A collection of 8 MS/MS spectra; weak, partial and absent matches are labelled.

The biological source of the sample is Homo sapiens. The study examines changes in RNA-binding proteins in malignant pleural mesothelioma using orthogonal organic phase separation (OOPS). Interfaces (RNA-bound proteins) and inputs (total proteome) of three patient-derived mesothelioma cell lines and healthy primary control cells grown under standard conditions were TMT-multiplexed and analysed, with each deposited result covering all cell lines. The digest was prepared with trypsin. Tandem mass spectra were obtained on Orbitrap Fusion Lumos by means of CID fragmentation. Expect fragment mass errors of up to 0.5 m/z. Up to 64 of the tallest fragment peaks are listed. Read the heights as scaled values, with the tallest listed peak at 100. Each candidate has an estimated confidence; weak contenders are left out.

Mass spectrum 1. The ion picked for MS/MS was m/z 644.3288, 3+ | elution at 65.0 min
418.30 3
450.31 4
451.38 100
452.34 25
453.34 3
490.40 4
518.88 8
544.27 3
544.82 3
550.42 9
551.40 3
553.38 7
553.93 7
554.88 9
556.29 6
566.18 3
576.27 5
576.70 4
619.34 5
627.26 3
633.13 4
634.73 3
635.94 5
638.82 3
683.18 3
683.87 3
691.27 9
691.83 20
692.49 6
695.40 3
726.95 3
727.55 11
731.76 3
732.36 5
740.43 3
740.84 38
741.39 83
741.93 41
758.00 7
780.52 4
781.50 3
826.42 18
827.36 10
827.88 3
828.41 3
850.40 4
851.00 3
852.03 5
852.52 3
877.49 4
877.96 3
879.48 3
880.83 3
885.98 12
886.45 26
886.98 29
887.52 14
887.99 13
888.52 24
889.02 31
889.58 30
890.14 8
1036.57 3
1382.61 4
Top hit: [+304.2071]-METC[+57.0215]PLDDDVK[+304.2071], confident
Mods: a TMTpro tag on the N-terminus, carbamidomethylation on C4 and a TMTpro tag on K11 | Precursor error: -1.4 ppm | Bonds covered: 6 of 10 | From protein: Utrophin (UTRN, P46939) | Species: Homo sapiens | Measured neutral mass: 1929.965 Da
Peak identities:
418.30 3 ?
450.31 4 ?
451.38 100 y1
452.34 25 y1 iso1
453.34 3 ?
490.40 4 ?
518.88 8 b6^2
544.27 3 ?
544.82 3 ?
550.42 9 y2
551.40 3 y2 iso1
553.38 7 y7^2
553.93 7 ?
554.88 9 ?
556.29 6 ?
566.18 3 ?
576.27 5 b7^2
576.70 4 ?
619.34 5 ?
627.26 3 ?
633.13 4 ?
634.73 3 ?
635.94 5 ?
638.82 3 ?
683.18 3 ?
683.87 3 y9^2
691.27 9 b9^2
691.83 20 ?
692.49 6 ?
695.40 3 ?
726.95 3 ?
727.55 11 ?
731.76 3 ?
732.36 5 ?
740.43 3 ?
740.84 38 b10^2
741.39 83 ?
741.93 41 ?
758.00 7 ?
780.52 4 y4
781.50 3 ?
826.42 18 b4
827.36 10 b4 iso1
827.88 3 ?
828.41 3 ?
850.40 4 ?
851.00 3 ?
852.03 5 ?
852.52 3 ?
877.49 4 ?
877.96 3 ?
879.48 3 ?
880.83 3 ?
885.98 12 ?
886.45 26 ?
886.98 29 ?
887.52 14 ?
887.99 13 ?
888.52 24 ?
889.02 31 ?
889.58 30 ?
890.14 8 ?
1036.57 3 b6
1382.61 4 ?

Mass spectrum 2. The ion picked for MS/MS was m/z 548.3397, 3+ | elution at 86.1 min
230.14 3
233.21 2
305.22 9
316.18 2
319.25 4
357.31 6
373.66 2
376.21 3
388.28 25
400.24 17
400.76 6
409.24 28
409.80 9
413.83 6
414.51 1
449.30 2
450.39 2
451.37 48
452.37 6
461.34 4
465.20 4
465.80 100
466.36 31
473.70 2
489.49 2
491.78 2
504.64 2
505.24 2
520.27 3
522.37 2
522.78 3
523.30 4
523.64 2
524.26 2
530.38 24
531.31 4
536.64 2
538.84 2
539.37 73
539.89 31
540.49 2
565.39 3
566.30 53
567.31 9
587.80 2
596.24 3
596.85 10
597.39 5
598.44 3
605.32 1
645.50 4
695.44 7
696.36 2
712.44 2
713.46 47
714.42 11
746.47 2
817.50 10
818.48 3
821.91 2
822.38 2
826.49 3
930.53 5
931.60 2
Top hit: [+304.2071]-ANLTILFDK[+304.2071], fairly confident
Mods: a TMTpro tag on the N-terminus and a TMTpro tag on K9 | Precursor error: +1.3 ppm | Bonds covered: 5 of 8 | Measured neutral mass: 1641.997 Da
Peak identities:
230.14 3 ?
233.21 2 ?
305.22 9 ?
316.18 2 ?
319.25 4 ?
357.31 6 ?
373.66 2 ?
376.21 3 b1
388.28 25 ?
400.24 17 b5-H2O^2
400.76 6 ?
409.24 28 b5^2
409.80 9 ?
413.83 6 y4^2
414.51 1 ?
449.30 2 ?
450.39 2 ?
451.37 48 y1
452.37 6 y1 iso1
461.34 4 ?
465.20 4 ?
465.80 100 b6^2
466.36 31 ?
473.70 2 ?
489.49 2 ?
491.78 2 ?
504.64 2 ?
505.24 2 ?
520.27 3 ?
522.37 2 ?
522.78 3 ?
523.30 4 ?
523.64 2 ?
524.26 2 ?
530.38 24 b7-H2O^2
531.31 4 ?
536.64 2 ?
538.84 2 ?
539.37 73 b7^2
539.89 31 ?
540.49 2 ?
565.39 3 ?
566.30 53 y2
567.31 9 y2 iso1
587.80 2 ?
596.24 3 ?
596.85 10 b8^2
597.39 5 ?
598.44 3 ?
605.32 1 ?
645.50 4 ?
695.44 7 y3-H2O
696.36 2 ?
712.44 2 ?
713.46 47 y3
714.42 11 y3 iso1
746.47 2 ?
817.50 10 b5
818.48 3 b5 iso1
821.91 2 ?
822.38 2 ?
826.49 3 y4
930.53 5 b6
931.60 2 b6 iso1

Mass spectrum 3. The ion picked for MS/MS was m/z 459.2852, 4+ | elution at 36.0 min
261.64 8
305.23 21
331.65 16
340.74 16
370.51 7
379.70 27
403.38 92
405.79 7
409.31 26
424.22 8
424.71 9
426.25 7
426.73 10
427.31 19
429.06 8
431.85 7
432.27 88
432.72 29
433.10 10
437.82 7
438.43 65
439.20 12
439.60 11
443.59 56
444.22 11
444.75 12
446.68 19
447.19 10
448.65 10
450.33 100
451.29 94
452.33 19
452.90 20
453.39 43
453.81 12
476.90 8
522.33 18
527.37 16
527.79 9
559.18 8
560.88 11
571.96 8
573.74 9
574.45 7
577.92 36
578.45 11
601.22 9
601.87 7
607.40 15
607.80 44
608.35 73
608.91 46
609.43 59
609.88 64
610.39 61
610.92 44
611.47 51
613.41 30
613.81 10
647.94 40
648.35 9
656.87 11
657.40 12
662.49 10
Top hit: [+304.2071]-K[+304.2071]TNTTASAK[+304.2071], confident
Mods: a TMTpro tag on the N-terminus, a TMTpro tag on K1 and a TMTpro tag on K9 | Precursor error: -1.3 ppm | Bonds covered: 5 of 8 | From protein: Treacle protein (TCOF1, Q13428) | Species: Homo sapiens | Measured neutral mass: 1833.112 Da
Peak identities:
261.64 8 y2^2
305.23 21 ?
331.65 16 ?
340.74 16 y4^2
370.51 7 ?
379.70 27 ?
403.38 92 ?
405.79 7 ?
409.31 26 ?
424.22 8 ?
424.71 9 ?
426.25 7 ?
426.73 10 ?
427.31 19 ?
429.06 8 ?
431.85 7 ?
432.27 88 ?
432.72 29 ?
433.10 10 ?
437.82 7 ?
438.43 65 ?
439.20 12 ?
439.60 11 ?
443.59 56 ?
444.22 11 ?
444.75 12 ?
446.68 19 ?
447.19 10 ?
448.65 10 ?
450.33 100 ?
451.29 94 ?
452.33 19 ?
452.90 20 ?
453.39 43 ?
453.81 12 ?
476.90 8 b3^2
522.33 18 y2
527.37 16 b4^2
527.79 9 ?
559.18 8 ?
560.88 11 ?
571.96 8 ?
573.74 9 ?
574.45 7 ?
577.92 36 b5^2
578.45 11 ?
601.22 9 ?
601.87 7 ?
607.40 15 ?
607.80 44 ?
608.35 73 ?
608.91 46 ?
609.43 59 ?
609.88 64 ?
610.39 61 ?
610.92 44 ?
611.47 51 ?
613.41 30 b6^2
613.81 10 ?
647.94 40 ?
648.35 9 ?
656.87 11 b7^2
657.40 12 ?
662.49 10 ?

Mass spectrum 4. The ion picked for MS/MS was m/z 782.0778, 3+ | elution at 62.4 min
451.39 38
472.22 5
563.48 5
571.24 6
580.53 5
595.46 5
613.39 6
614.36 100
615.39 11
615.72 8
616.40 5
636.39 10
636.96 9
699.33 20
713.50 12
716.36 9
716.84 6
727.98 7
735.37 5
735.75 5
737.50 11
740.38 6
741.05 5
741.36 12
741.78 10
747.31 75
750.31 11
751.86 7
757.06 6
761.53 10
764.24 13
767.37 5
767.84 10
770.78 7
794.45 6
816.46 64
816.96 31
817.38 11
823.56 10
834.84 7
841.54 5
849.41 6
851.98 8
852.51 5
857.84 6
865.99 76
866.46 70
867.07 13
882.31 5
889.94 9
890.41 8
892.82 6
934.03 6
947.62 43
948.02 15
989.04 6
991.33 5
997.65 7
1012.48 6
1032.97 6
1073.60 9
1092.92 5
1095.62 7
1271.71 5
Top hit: [+304.2071]-EHQPFSLQC[+57.0215]EAVYK[+304.2071], confident
Mods: a TMTpro tag on the N-terminus, carbamidomethylation on C9 and a TMTpro tag on K14 | Precursor error: -2.7 ppm | Bonds covered: 7 of 13 | From protein: Integrin alpha-5 (ITGA5, P08648) | Species: Homo sapiens | Measured neutral mass: 2343.212 Da
Peak identities:
451.39 38 y1
472.22 5 ?
563.48 5 ?
571.24 6 b2
580.53 5 ?
595.46 5 ?
613.39 6 ?
614.36 100 y2
615.39 11 y2 iso1
615.72 8 ?
616.40 5 ?
636.39 10 b8^2
636.96 9 ?
699.33 20 b3
713.50 12 y3
716.36 9 b9^2
716.84 6 ?
727.98 7 ?
735.37 5 ?
735.75 5 ?
737.50 11 ?
740.38 6 ?
741.05 5 ?
741.36 12 ?
741.78 10 ?
747.31 75 ?
750.31 11 ?
751.86 7 ?
757.06 6 ?
761.53 10 ?
764.24 13 ?
767.37 5 ?
767.84 10 ?
770.78 7 ?
794.45 6 ?
816.46 64 b11^2
816.96 31 ?
817.38 11 ?
823.56 10 y11^2
834.84 7 ?
841.54 5 ?
849.41 6 ?
851.98 8 ?
852.51 5 ?
857.84 6 ?
865.99 76 b12^2
866.46 70 ?
867.07 13 ?
882.31 5 ?
889.94 9 ?
890.41 8 ?
892.82 6 ?
934.03 6 ?
947.62 43 b13^2
948.02 15 ?
989.04 6 ?
991.33 5 ?
997.65 7 ?
1012.48 6 b6-H2O
1032.97 6 ?
1073.60 9 y6
1092.92 5 ?
1095.62 7 ?
1271.71 5 b8

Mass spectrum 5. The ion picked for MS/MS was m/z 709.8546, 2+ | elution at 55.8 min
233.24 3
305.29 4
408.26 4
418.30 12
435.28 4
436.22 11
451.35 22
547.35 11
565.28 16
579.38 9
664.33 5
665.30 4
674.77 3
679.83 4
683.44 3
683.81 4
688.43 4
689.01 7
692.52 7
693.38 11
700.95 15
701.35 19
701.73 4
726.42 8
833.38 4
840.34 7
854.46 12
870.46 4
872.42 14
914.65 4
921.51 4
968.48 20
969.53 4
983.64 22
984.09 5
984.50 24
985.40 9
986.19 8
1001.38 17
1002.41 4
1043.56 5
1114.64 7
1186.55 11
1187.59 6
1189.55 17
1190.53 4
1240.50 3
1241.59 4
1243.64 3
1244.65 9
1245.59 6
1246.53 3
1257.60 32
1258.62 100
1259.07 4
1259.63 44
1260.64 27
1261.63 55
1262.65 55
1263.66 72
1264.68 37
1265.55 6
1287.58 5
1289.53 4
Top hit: [+304.2071]-LEYC[+57.0215]NPYR, fairly confident
Mods: a TMTpro tag on the N-terminus and carbamidomethylation on C4 | Precursor error: -2.7 ppm | Bonds covered: 5 of 7 | From protein: Ferrochelatase, mitochondrial (FECH, P22830) | Species: Homo sapiens | Measured neutral mass: 1417.695 Da
Peak identities:
233.24 3 ?
305.29 4 ?
408.26 4 ?
418.30 12 b1
435.28 4 y3
436.22 11 ?
451.35 22 ?
547.35 11 b2
565.28 16 ?
579.38 9 ?
664.33 5 ?
665.30 4 ?
674.77 3 ?
679.83 4 ?
683.44 3 ?
683.81 4 ?
688.43 4 ?
689.01 7 ?
692.52 7 b3-H2O
693.38 11 b3-NH3
700.95 15 prec-H2O^2
701.35 19 ?
701.73 4 ?
726.42 8 ?
833.38 4 ?
840.34 7 ?
854.46 12 ?
870.46 4 b4
872.42 14 y6
914.65 4 ?
921.51 4 ?
968.48 20 ?
969.53 4 ?
983.64 22 ?
984.09 5 ?
984.50 24 b5
985.40 9 b5 iso1
986.19 8 ?
1001.38 17 y7
1002.41 4 y7 iso1
1043.56 5 ?
1114.64 7 ?
1186.55 11 ?
1187.59 6 ?
1189.55 17 ?
1190.53 4 ?
1240.50 3 ?
1241.59 4 ?
1243.64 3 ?
1244.65 9 b7
1245.59 6 b7 iso1
1246.53 3 ?
1257.60 32 ?
1258.62 100 ?
1259.07 4 ?
1259.63 44 ?
1260.64 27 ?
1261.63 55 ?
1262.65 55 ?
1263.66 72 ?
1264.68 37 ?
1265.55 6 ?
1287.58 5 ?
1289.53 4 ?

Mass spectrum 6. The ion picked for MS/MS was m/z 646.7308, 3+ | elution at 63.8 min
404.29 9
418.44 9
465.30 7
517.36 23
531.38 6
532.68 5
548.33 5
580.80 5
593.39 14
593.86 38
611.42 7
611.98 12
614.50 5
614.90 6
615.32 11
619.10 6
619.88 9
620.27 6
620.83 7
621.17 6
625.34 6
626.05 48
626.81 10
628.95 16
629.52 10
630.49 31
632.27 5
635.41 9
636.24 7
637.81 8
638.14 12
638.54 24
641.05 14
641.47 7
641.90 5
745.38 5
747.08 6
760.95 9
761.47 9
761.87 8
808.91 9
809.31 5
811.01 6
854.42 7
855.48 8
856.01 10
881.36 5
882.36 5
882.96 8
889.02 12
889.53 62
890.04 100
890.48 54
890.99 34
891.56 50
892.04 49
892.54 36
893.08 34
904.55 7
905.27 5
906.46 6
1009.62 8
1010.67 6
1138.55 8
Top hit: [+304.2071]-ILVGHALHNDLK[+304.2071], doubtful
Measured neutral mass: 1937.171 Da
Peak identities:
404.29 9 ?
418.44 9 b1
465.30 7 ?
517.36 23 ?
531.38 6 b2
532.68 5 ?
548.33 5 ?
580.80 5 ?
593.39 14 ?
593.86 38 ?
611.42 7 ?
611.98 12 ?
614.50 5 ?
614.90 6 ?
615.32 11 ?
619.10 6 ?
619.88 9 ?
620.27 6 ?
620.83 7 ?
621.17 6 ?
625.34 6 ?
626.05 48 ?
626.81 10 ?
628.95 16 ?
629.52 10 ?
630.49 31 b3 or b9^2
632.27 5 ?
635.41 9 ?
636.24 7 ?
637.81 8 ?
638.14 12 ?
638.54 24 ?
641.05 14 prec-H2O^3
641.47 7 ?
641.90 5 ?
745.38 5 ?
747.08 6 ?
760.95 9 y11^2
761.47 9 ?
761.87 8 ?
808.91 9 ?
809.31 5 ?
811.01 6 ?
854.42 7 ?
855.48 8 ?
856.01 10 ?
881.36 5 ?
882.36 5 ?
882.96 8 ?
889.02 12 ?
889.53 62 ?
890.04 100 ?
890.48 54 ?
890.99 34 ?
891.56 50 ?
892.04 49 ?
892.54 36 ?
893.08 34 ?
904.55 7 ?
905.27 5 ?
906.46 6 ?
1009.62 8 ?
1010.67 6 ?
1138.55 8 ?

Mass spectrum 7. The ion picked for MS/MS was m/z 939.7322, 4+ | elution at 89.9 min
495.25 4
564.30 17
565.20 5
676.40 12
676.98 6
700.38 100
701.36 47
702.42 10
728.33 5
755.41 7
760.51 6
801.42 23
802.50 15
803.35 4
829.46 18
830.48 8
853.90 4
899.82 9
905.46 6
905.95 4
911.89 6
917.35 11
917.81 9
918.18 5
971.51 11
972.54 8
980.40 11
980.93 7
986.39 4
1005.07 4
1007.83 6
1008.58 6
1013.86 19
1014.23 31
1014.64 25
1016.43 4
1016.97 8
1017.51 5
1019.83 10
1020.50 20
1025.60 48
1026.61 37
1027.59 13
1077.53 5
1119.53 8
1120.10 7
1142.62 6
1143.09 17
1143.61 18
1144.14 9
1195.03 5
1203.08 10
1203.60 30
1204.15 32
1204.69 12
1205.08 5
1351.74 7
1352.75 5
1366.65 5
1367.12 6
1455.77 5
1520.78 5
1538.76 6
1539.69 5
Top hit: [+304.2071]-GAMPPAPVPAGTPAPPGPATMMPDGTLGLTPPTTER, fairly confident
Mods: a TMTpro tag on the N-terminus | Precursor error: -1.6 ppm | Bonds covered: 9 of 35 | From protein: Non-POU domain-containing octamer-binding protein (NONO, Q15233) | Species: Homo sapiens | Measured neutral mass: 3754.900 Da
Peak identities:
495.25 4 ?
564.30 17 b3
565.20 5 b3 iso1
676.40 12 b12^2
676.98 6 ?
700.38 100 y6
701.36 47 y6 iso1
702.42 10 ?
728.33 5 ?
755.41 7 ?
760.51 6 ?
801.42 23 y7
802.50 15 y7 iso1
803.35 4 ?
829.46 18 b6
830.48 8 b6 iso1
853.90 4 ?
899.82 9 ?
905.46 6 ?
905.95 4 ?
911.89 6 ?
917.35 11 ?
917.81 9 ?
918.18 5 ?
971.51 11 y9
972.54 8 y9 iso1
980.40 11 ?
980.93 7 ?
986.39 4 ?
1005.07 4 ?
1007.83 6 ?
1008.58 6 ?
1013.86 19 ?
1014.23 31 ?
1014.64 25 ?
1016.43 4 ?
1016.97 8 ?
1017.51 5 ?
1019.83 10 ?
1020.50 20 b20^2
1025.60 48 b8
1026.61 37 b8 iso1
1027.59 13 ?
1077.53 5 ?
1119.53 8 y22^2
1120.10 7 ?
1142.62 6 b22-H2O^2
1143.09 17 ?
1143.61 18 ?
1144.14 9 ?
1195.03 5 ?
1203.08 10 y24^2
1203.60 30 ?
1204.15 32 ?
1204.69 12 ?
1205.08 5 ?
1351.74 7 b12
1352.75 5 b12 iso1
1366.65 5 y28^2
1367.12 6 ?
1455.77 5 ?
1520.78 5 ?
1538.76 6 ?
1539.69 5 ?

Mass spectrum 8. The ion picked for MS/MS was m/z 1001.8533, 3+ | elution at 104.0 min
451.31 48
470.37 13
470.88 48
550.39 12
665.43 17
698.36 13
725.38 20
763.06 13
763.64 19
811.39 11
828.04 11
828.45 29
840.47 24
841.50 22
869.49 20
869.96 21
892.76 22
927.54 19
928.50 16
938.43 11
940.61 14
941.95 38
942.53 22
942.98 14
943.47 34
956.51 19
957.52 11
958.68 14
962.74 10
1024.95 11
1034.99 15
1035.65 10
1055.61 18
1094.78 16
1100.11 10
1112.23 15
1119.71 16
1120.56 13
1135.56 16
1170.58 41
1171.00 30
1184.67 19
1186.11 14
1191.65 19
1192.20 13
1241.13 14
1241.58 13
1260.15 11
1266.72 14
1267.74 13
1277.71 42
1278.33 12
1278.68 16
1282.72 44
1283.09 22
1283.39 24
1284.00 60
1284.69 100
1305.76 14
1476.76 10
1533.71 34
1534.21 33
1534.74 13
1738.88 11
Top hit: [+304.2071]-STAYLSPQELEDVFYQYDVK[+304.2071], fairly confident
Mods: a TMTpro tag on the N-terminus and a TMTpro tag on K20 | Precursor error: -1.0 ppm | Bonds covered: 10 of 19 | From protein: Mixed lineage kinase domain-like protein (MLKL, Q8NB16) | Species: Homo sapiens | Measured neutral mass: 3002.538 Da
Peak identities:
451.31 48 y1
470.37 13 ?
470.88 48 ?
550.39 12 y2
665.43 17 y3
698.36 13 b10^2
725.38 20 ?
763.06 13 ?
763.64 19 ?
811.39 11 ?
828.04 11 ?
828.45 29 y4
840.47 24 b5
841.50 22 ?
869.49 20 b13^2
869.96 21 ?
892.76 22 ?
927.54 19 b6
928.50 16 ?
938.43 11 y5-H2O
940.61 14 ?
941.95 38 ?
942.53 22 ?
942.98 14 ?
943.47 34 b14^2
956.51 19 y5
957.52 11 y5 iso1
958.68 14 ?
962.74 10 ?
1024.95 11 ?
1034.99 15 ?
1035.65 10 ?
1055.61 18 ?
1094.78 16 ?
1100.11 10 ?
1112.23 15 ?
1119.71 16 y6
1120.56 13 y6 iso1
1135.56 16 b8-NH3
1170.58 41 ?
1171.00 30 ?
1184.67 19 ?
1186.11 14 ?
1191.65 19 ?
1192.20 13 ?
1241.13 14 ?
1241.58 13 ?
1260.15 11 ?
1266.72 14 y7
1267.74 13 y7 iso1
1277.71 42 ?
1278.33 12 ?
1278.68 16 ?
1282.72 44 ?
1283.09 22 ?
1283.39 24 ?
1284.00 60 ?
1284.69 100 ?
1305.76 14 ?
1476.76 10 ?
1533.71 34 ?
1534.21 33 ?
1534.74 13 ?
1738.88 11 ?